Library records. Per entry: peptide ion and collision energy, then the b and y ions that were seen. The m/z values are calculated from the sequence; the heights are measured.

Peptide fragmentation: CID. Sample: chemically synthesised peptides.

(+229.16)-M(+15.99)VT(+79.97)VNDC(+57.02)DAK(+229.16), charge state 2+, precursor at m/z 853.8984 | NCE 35
376.276 | 0.260 y1+
377.206 | 0.170 b1+
447.313 | 1.000 y2+
476.274 | 0.130 b2+
525.758 | 0.010 y7++
562.340 | 0.050 y3+
616.265 | 0.020 y8++
657.288 | 0.070 b3+
665.799 | 0.100 y9++
722.370 | 0.750 y4+
756.356 | 0.660 b4+
837.397 | 0.300 y5+
870.399 | 0.040 b5+
951.440 | 0.690 y6+
985.426 | 0.360 b6+
1050.509 | 0.940 y7+
1145.457 | 0.030 b7+
1231.523 | 0.070 y8+
1260.484 | 0.400 b8+
1330.591 | 0.050 y9+
1331.521 | 0.090 b9+

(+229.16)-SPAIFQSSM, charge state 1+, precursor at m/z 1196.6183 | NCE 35
414.255 | 0.020 b2+
452.181 | 0.020 y4+
485.292 | 0.360 b3+
598.376 | 0.770 b4+
599.249 | 0.080 y5+
712.333 | 0.020 y6+
745.445 | 0.690 b5+
873.503 | 1.000 b6+
880.423 | 0.720 y8+
960.535 | 0.710 b7+
1047.567 | 0.580 b8+

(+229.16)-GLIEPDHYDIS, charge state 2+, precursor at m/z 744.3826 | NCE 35
400.276 | 0.040 b2+
496.274 | 0.050 b7++
497.224 | 0.060 y4+
513.360 | 0.040 b3+
544.748 | 0.010 y9++
577.806 | 0.060 b8++
601.290 | 0.020 y10++
634.283 | 0.040 y5+
635.319 | 0.750 b9++
642.402 | 0.130 b4+
691.861 | 1.000 b10++
846.363 | 0.040 y7+
854.482 | 0.050 b6+
975.405 | 0.020 y8+
991.541 | 0.040 b7+
1088.490 | 0.020 y9+

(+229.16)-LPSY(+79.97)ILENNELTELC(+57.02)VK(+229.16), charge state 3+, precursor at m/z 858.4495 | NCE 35
343.254 | 0.190 b1+
374.733 | 0.040 y4++
376.276 | 1.000 y1+
440.307 | 0.050 b2+
475.344 | 0.400 y2+
489.778 | 0.360 y6++
527.339 | 0.080 b3+
546.320 | 0.080 y7++
610.842 | 0.070 y8++
635.375 | 0.670 y3+
667.863 | 0.080 y9++
724.884 | 0.170 y10++
748.459 | 0.610 y4+
770.369 | 0.130 b4+
789.406 | 0.190 y11++
845.948 | 0.510 y12++
877.501 | 0.220 y5+
883.453 | 0.220 b5+
902.490 | 0.060 y13++
978.549 | 0.370 y6+
996.537 | 0.170 b6+
1024.005 | 0.090 y14++
1067.521 | 0.060 y15++
1091.633 | 0.180 y7+
1116.047 | 0.160 y16++
1125.579 | 0.200 b7+
1220.676 | 0.020 y8+
1239.622 | 0.110 b8+
1334.719 | 0.020 y9+
1353.665 | 0.050 b9+
1448.762 | 0.010 y10+
1482.708 | 0.090 b10+
1595.792 | 0.060 b11+
1696.840 | 0.010 b12+
1825.882 | 0.010 b13+

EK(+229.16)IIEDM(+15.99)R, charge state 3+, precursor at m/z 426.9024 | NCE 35
175.119 | 0.050 y1+
219.094 | 0.030 y3++
244.158 | 0.020 b2++
283.616 | 0.070 y4++
300.700 | 0.110 b3++
322.154 | 0.160 y2+
340.158 | 0.680 y5++
357.242 | 0.280 b4++
396.700 | 0.260 y6++
421.763 | 0.030 b5++
437.181 | 0.210 y3+
479.276 | 0.120 b6++
487.308 | 0.290 b2+
552.794 | 0.040 b7++
566.224 | 1.000 y4+
575.329 | 0.020 y7++
600.392 | 0.550 b3+
679.308 | 0.260 y5+
713.476 | 0.020 b4+
792.392 | 0.020 y6+

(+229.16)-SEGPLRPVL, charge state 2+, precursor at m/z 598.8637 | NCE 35
231.170 | 0.020 y2+
317.202 | 0.090 b1+
328.223 | 0.080 y3+
435.256 | 1.000 b6++
446.245 | 0.480 b2+
483.782 | 0.040 b7++
484.324 | 0.050 y4+
503.266 | 0.210 b3+
533.316 | 0.340 b8++
694.461 | 0.070 y6+
713.403 | 0.200 b5+
751.482 | 0.500 y7+
869.504 | 0.080 b6+
880.525 | 0.070 y8+

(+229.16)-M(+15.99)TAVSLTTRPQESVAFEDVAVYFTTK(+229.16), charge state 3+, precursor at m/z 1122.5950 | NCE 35
376.276 | 0.167 y1+
578.371 | 0.333 y3+
725.440 | 0.500 y4+
873.966 | 0.167 b14++
888.503 | 0.833 y5+
909.485 | 0.167 b15++
987.571 | 0.500 y6+
1032.030 | 0.333 y16++
1047.541 | 0.167 b17++
1058.608 | 0.667 y7+
1080.557 | 0.667 y17++
1105.054 | 1.000 b18++
1154.588 | 0.500 b19++
1157.677 | 1.000 y8+
1158.607 | 0.833 y18++
1190.107 | 0.833 b20++
1209.131 | 0.333 y19++
1239.641 | 1.000 b21++
1272.704 | 0.333 y9+
1321.173 | 0.667 b22++
1359.713 | 0.333 y22++
1394.707 | 0.333 b23++
1409.247 | 0.167 y23++
1444.766 | 0.500 y24++
1495.755 | 0.500 b25++

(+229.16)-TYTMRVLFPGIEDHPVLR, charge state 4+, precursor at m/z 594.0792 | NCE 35
175.119 | 0.030 y1+
242.666 | 0.070 y4++
288.203 | 0.040 y2+
311.195 | 0.130 y5++
331.218 | 0.010 b1+
368.709 | 0.090 y6++
378.208 | 0.010 y10+++
387.271 | 0.050 y3+
427.231 | 0.020 y11+++
433.230 | 0.030 y7++
441.739 | 0.080 b5++
464.926 | 0.010 y12+++
484.324 | 0.960 y4+
489.772 | 0.050 y8++
491.273 | 0.030 b6++
494.281 | 0.060 b2+
518.283 | 0.030 y9++
547.815 | 0.100 b7++
549.982 | 0.060 y14+++
566.809 | 0.190 y10++
621.383 | 0.630 y5+
630.664 | 0.250 b14+++
640.343 | 0.040 y11++
663.015 | 0.050 b15+++
669.876 | 0.040 b9++
681.700 | 0.040 y17+++
696.038 | 0.110 b16+++
696.885 | 0.030 y12++
698.386 | 0.670 b10++
726.369 | 0.040 b4+
733.733 | 0.120 b17+++
736.410 | 0.090 y6+
746.420 | 0.020 y13++
754.928 | 0.280 b11++
819.450 | 0.400 b12++
824.470 | 0.020 y14++
865.453 | 0.080 y7+
876.963 | 1.000 b13++
945.493 | 0.060 b14++
1035.558 | 0.010 y9+
1094.623 | 0.020 b7+
1241.691 | 0.020 b8+

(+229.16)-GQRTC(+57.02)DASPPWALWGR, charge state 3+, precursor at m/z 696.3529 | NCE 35
232.140 | 0.021 y2+
286.179 | 0.042 b3++
287.192 | 0.021 b1+
301.674 | 0.031 y5++
336.703 | 0.021 b4++
415.250 | 0.052 b2+
416.718 | 0.031 b5++
418.220 | 0.042 y3+
443.240 | 0.115 y7++
474.232 | 1.000 b6++
491.767 | 0.354 y8++
509.751 | 0.115 b7++
531.304 | 0.094 y4+
535.283 | 0.021 y9++
553.267 | 0.229 b8++
571.351 | 0.052 b3+
601.793 | 0.062 b9++
602.341 | 0.177 y5+
628.315 | 0.052 y11++
650.319 | 0.073 b10++
672.399 | 0.083 b4+
708.330 | 0.021 y12++
743.359 | 0.146 b11++
758.854 | 0.052 y13++
778.878 | 0.438 b12++
788.420 | 0.104 y6+
832.430 | 0.031 b5+
835.420 | 0.292 b13++
836.904 | 0.083 y14++
885.473 | 0.260 y7+
900.934 | 0.031 y15++
928.459 | 0.104 b14++
947.457 | 0.073 b6+
956.970 | 0.198 b15++
982.526 | 0.260 y8+
1018.494 | 0.031 b7+
1069.558 | 0.073 y9+
1105.526 | 0.104 b8+
1140.595 | 0.333 y10+

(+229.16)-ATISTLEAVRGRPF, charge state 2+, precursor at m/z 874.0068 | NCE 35
263.139 | 0.018 y2+
301.207 | 0.109 b1+
401.738 | 0.036 y7++
402.255 | 0.109 b2+
419.240 | 0.036 y3+
476.262 | 0.164 y4+
515.339 | 0.164 b3+
522.801 | 0.055 y9++
573.325 | 0.018 y10++
602.371 | 0.109 b4+
616.841 | 0.073 y11++
632.363 | 0.073 y5+
636.380 | 0.164 b10++
664.890 | 0.200 b11++
673.383 | 0.109 y12++
703.419 | 0.182 b5+
723.907 | 0.109 y13++
731.431 | 0.091 y6+
742.941 | 1.000 b12++
791.467 | 0.982 b13++
802.468 | 0.527 y7+
816.503 | 0.273 b6+
931.511 | 0.055 y8+
945.545 | 0.400 b7+
1016.583 | 0.146 b8+
1044.595 | 0.073 y9+
1115.651 | 0.109 b9+
1145.643 | 0.055 y10+
1232.675 | 0.127 y11+
1271.752 | 0.164 b10+
1328.774 | 0.073 b11+
1345.759 | 0.036 y12+
1446.806 | 0.055 y13+

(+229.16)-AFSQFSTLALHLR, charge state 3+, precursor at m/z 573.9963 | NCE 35
175.119 | 0.040 y1+
301.207 | 0.020 b1+
529.311 | 0.010 y9++
535.308 | 0.060 b3+
593.341 | 0.130 y10++
609.383 | 1.000 y5+
636.857 | 0.020 y11++
663.366 | 0.810 b4+
716.893 | 0.120 b11++
722.467 | 0.370 y6+
773.435 | 0.120 b12++
810.435 | 0.250 b5+
823.515 | 0.270 y7+
897.467 | 0.080 b6+
910.547 | 0.210 y8+
998.514 | 0.120 b7+
1057.615 | 0.040 y9+
1111.599 | 0.020 b8+
1182.636 | 0.030 b9+
1295.720 | 0.020 b10+